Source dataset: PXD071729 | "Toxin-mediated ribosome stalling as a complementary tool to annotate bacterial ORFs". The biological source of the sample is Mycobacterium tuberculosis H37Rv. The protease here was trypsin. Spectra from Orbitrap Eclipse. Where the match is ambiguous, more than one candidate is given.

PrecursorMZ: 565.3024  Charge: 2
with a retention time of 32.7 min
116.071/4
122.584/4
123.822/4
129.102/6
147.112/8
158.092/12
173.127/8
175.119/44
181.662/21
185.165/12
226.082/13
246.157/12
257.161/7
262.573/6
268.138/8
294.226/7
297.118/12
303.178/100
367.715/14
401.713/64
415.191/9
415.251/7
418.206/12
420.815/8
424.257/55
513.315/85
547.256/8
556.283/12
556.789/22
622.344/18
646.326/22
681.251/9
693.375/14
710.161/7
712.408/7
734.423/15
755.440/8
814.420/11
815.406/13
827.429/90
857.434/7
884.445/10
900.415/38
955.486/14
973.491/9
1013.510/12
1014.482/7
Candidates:
- VLDRVEDGAR: 0.99
Theoretical neutral mass: 1128.5887 Da
Mass error: +1.3 ppm
Explained intensity: 50%
Bond coverage: 5 of 9
Protein's organism: Mycobacterium tuberculosis
Observed mass: 1128.590 Da
Order taken from the database: V1-D3, R4-E6
What each peak is:
m/z 175.119: y1
m/z 246.157: y2
m/z 303.178: y3
m/z 418.206: y4
m/z 401.713: y7++
m/z 712.408: b6
m/z 827.429: b7
m/z 884.445: b8
m/z 955.486: b9
m/z 158.092: y1-NH3
m/z 900.415: y8-NH3
m/z 1013.510: y9-NH3
m/z 185.165: a2
m/z 556.789: precursor-NH3++